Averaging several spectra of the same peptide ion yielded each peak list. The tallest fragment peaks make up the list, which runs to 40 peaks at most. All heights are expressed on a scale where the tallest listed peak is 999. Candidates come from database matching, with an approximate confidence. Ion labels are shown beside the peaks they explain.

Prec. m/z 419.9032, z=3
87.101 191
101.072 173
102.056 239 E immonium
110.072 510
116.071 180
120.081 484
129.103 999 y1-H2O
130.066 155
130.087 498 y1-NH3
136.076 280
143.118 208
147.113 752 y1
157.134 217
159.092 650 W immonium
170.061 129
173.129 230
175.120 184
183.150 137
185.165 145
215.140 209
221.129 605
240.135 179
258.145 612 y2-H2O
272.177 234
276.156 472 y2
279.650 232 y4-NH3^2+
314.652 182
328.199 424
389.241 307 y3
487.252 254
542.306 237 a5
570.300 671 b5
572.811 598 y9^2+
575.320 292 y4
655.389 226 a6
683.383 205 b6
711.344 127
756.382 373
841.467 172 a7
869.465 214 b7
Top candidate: INREGIWIEK
Certainty: 99%
Modified residues: none; Share of listed intensity explained: 56%; Bond coverage: 6 of 9; Species: Escherichia coli; Residues whose order the peaks leave open: N2-G5

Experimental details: The specimen is from Escherichia coli. Ions fragmented via HCD.